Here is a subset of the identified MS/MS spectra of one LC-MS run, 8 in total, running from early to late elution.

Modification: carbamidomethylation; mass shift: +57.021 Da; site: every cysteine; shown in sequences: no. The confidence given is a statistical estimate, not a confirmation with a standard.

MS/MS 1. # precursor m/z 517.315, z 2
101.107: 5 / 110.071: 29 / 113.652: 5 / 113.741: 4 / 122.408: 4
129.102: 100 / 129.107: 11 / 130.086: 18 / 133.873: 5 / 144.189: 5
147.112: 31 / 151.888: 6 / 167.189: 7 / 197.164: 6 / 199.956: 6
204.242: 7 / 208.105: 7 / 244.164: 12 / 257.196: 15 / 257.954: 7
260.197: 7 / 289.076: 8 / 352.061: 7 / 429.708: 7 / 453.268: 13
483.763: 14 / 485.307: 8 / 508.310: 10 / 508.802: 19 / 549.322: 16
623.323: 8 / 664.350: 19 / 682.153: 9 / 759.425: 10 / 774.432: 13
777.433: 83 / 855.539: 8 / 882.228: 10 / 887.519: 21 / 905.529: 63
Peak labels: 129.102 is y1-18 | 777.433 is y7 | 905.529 is y8 | 147.112 is y1 | 887.519 is b8 | 664.350 is y6 | 508.802 is precursor-17^2+ | 130.086 is y1-17 | 549.322 is y5 | 257.196 is b2 | 453.268 is y8^2+ | 774.432 is b7 | 759.425 is y7-18 | 508.310 is precursor-18^2+ | 485.307 is b4 | 260.197 is y2 | 101.107 is a1
Top candidate: KKLDTSTIK
Confidence: 99%
Explained intensity: 70%; Cleavages seen: 6 of 8

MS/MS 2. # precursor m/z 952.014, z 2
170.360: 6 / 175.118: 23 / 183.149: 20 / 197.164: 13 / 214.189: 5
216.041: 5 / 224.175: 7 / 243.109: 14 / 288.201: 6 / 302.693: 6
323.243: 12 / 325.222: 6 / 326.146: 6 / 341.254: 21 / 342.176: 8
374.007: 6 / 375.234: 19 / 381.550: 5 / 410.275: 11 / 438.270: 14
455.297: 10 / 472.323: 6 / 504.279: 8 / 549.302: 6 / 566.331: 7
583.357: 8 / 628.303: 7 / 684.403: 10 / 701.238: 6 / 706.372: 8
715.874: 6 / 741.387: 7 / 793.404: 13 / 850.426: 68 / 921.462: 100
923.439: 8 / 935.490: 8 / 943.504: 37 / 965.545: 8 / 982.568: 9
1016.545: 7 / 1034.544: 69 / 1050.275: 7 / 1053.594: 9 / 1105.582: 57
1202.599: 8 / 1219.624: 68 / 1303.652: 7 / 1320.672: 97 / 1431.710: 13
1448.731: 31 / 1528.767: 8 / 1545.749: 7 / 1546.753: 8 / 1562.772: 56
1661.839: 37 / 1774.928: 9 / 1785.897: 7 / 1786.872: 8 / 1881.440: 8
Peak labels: 921.462 is y9 | 1320.672 is y13 | 1034.544 is y10 | 1219.624 is y12 | 850.426 is y8 | 1105.582 is y11 | 1562.772 is y15 | 1661.839 is y16 | 943.504 is precursor-17^2+ | 1448.731 is y14 | 175.118 is y1 | 341.254 is b3 | 375.234 is y3 | 243.109 is NQ internal | 438.270 is b4-17 | 793.404 is y7 | 1431.710 is y14-17 | 323.243 is b3-18 | 455.297 is b4 | 684.403 is b6 | 982.568 is b9 | 1774.928 is y17 | 1053.594 is b10 | 504.279 is y4 | 1546.753 is y15-17 13C | 965.545 is b9-17 | 1202.599 is y12-17 | 342.176 is VNQ internal | 583.357 is b5 | 706.372 is y6 | 1303.652 is y13-17 | 566.331 is b5-17 | 1545.749 is y15-17 | 224.175 is b2-18 | 288.201 is y2 | 214.189 is a2
Top candidate: KIVNQTNALAGSTTESLR
Confidence: 99%
Explained intensity: 83%; Cleavages seen: 16 of 17

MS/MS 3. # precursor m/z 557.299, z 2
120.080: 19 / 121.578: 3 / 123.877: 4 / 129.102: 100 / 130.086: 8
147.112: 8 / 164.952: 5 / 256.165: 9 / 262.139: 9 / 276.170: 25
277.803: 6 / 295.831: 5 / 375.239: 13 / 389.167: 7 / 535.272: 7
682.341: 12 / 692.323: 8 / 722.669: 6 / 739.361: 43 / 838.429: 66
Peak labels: 129.102 is y1-18 | 838.429 is y8 | 739.361 is y7 | 276.170 is b2 | 120.080 is imm(F) | 375.239 is b3 | 682.341 is y6 | 262.139 is y2 | 130.086 is y1-17 | 147.112 is y1 | 535.272 is y5 | 389.167 is SSVD internal
Top candidate: FKVGFSSVDK
Confidence: 99%
Explained intensity: 87%; Cleavages seen: 6 of 9

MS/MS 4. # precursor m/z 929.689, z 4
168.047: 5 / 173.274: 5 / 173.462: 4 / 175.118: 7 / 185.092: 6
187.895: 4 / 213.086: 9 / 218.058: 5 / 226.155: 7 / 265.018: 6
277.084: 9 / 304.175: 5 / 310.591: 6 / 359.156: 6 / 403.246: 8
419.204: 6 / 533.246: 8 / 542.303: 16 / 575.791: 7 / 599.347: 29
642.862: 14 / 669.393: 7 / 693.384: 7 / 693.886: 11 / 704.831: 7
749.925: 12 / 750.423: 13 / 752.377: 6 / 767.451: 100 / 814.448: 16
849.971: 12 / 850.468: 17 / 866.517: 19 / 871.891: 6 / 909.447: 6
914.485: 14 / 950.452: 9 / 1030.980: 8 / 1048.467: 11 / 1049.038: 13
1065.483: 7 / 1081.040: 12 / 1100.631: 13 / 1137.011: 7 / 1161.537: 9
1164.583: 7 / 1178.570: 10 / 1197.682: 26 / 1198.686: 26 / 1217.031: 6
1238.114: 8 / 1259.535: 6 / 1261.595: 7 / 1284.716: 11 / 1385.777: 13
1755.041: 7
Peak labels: 767.451 is y7 | 599.347 is y11^2+ | 1198.686 is y11 13C | 1197.682 is y11 | 866.517 is y8 | 850.468 is y16^2+ 13C | 542.303 is y5 | 814.448 is y15^2+ | 914.485 is y17^2+ | 642.862 is y12^2+ | 1049.038 is y20-64^2+ | 750.423 is y7-17 | 1385.777 is y13 | 1100.631 is y10 | 1081.040 is y20^2+ | 749.925 is y14^2+ | 849.971 is y16^2+ | 1048.467 is b9-17 | 693.886 is y13^2+ 13C | 1284.716 is y12 | 1178.570 is b10 | 950.452 is b8 | 277.084 is EM[+15.9949] internal | 1161.537 is b10-17 | 533.246 is b9^2+ | 175.118 is y1 | 693.384 is y13^2+ | 704.831 is b12-18^2+ | 1065.483 is b9 | 226.155 is PK internal | 419.204 is SPPH internal | 185.092 is b3-18^2+
Top candidate: KEESKNYADIM[+15.9949]TEGEM[+15.9949]EAELTSPPHVPKPVGNR
Confidence: 99%
Explained intensity: 77%; Cleavages seen: 16 of 32

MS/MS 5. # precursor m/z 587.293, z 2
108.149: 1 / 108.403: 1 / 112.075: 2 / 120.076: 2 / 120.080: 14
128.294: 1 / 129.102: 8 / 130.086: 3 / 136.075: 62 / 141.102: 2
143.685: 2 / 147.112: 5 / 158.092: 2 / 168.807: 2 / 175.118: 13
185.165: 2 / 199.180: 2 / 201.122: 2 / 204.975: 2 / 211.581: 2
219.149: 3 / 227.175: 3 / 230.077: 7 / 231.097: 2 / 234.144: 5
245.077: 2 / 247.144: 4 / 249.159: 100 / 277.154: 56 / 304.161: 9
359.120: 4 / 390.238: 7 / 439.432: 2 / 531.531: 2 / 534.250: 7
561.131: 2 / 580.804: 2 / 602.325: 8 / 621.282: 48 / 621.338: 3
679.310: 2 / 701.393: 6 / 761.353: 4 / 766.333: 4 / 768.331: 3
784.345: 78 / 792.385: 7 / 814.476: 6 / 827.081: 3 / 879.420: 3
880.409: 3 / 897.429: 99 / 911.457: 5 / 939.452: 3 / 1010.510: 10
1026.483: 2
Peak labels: 249.159 is a2 | 897.429 is y7 | 784.345 is y6 | 136.075 is imm(Y) | 277.154 is b2 | 621.282 is y5 | 175.118 is y1 | 1010.510 is y8 | 304.161 is y2 | 390.238 is b3 | 534.250 is y4 | 766.333 is y6-18 | 879.420 is y7-18 | 880.409 is y7-17 | 227.175 is LL internal | 199.180 is LL-28 internal | 231.097 is TE internal | 158.092 is y1-17
Top candidate: YLLYSTEER
Confidence: 99%
Explained intensity: 79%; Cleavages seen: 7 of 8

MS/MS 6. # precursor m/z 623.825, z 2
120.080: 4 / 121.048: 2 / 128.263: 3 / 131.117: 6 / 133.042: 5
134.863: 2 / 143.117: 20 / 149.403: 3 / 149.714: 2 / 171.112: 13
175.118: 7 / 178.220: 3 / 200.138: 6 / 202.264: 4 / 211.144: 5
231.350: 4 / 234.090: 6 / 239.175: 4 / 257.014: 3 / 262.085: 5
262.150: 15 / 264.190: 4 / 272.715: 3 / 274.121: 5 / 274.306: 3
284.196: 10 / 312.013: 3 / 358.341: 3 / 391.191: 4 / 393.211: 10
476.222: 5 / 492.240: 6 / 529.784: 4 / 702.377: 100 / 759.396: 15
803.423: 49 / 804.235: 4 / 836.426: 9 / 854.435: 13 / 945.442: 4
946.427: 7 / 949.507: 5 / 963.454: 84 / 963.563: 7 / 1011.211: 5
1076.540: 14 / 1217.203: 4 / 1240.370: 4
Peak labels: 702.377 is y6 | 963.454 is y8 | 803.423 is y7 | 143.117 is a2 | 262.150 is y2 | 1076.540 is y9 | 171.112 is b2 | 393.211 is y7-18^2+ | 284.196 is b3 | 175.118 is y1 | 946.427 is y8-17 | 492.240 is y4 | 234.090 is CT-28 internal | 274.121 is IC internal | 133.042 is imm(C(cam)) | 211.144 is PL internal | 262.085 is CT internal | 945.442 is y8-18 | 391.191 is y3
Top candidate: GLICTPLTESR
Confidence: 99%
Explained intensity: 73%; Cleavages seen: 8 of 10

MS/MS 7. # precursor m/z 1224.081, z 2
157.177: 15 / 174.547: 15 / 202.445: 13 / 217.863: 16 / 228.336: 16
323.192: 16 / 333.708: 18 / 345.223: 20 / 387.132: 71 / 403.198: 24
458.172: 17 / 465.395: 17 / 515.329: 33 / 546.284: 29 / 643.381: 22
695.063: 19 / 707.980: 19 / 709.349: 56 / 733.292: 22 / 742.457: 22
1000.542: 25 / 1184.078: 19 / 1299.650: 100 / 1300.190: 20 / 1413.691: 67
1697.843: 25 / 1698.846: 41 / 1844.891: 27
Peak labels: 1299.650 is y12 | 387.132 is b3-17 | 1413.691 is y13 | 1698.846 is y16 13C | 515.329 is y5 | 1844.891 is y17 | 1000.542 is y9 | 1697.843 is y16 | 643.381 is y6 | 733.292 is b6-17 | 742.457 is y7 | 345.223 is y3 | 458.172 is b4-17
Top candidate: QQM[+15.9949]AQFGQVNPSDEEVQGIVAR
Confidence: 90%
Explained intensity: 61%; Cleavages seen: 9 of 21

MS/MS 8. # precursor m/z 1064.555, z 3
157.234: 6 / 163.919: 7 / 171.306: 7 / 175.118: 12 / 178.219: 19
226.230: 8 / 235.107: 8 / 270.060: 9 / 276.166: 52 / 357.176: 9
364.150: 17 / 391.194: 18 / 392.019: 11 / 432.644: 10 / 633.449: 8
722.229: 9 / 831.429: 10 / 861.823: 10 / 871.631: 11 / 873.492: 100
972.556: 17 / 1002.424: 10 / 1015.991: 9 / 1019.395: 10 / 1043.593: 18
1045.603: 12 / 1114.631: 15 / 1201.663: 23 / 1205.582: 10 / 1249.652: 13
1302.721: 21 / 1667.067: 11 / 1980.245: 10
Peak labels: 873.492 is y7 | 1201.663 is y11 | 1302.721 is y12 | 1043.593 is y9 | 972.556 is y8 | 364.150 is b3 | 1114.631 is y10 | 175.118 is y1 | 357.176 is LNE internal | 235.107 is b2
Top candidate: YAEVLLM[+15.9949]KAEALNELGQTSAAVPFLNQVR
Confidence: 90%
Explained intensity: 46%; Cleavages seen: 9 of 28

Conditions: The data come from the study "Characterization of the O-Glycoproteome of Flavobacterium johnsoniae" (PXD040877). The sample material stems from Flavobacterium johnsoniae UW101. Conditions of this sample: strain: UW101; extract: SDS-PAGE gel bands, trypsin digest. Enzymatic digestion was performed using trypsin. The mass spectrometer was Orbitrap Fusion Lumos.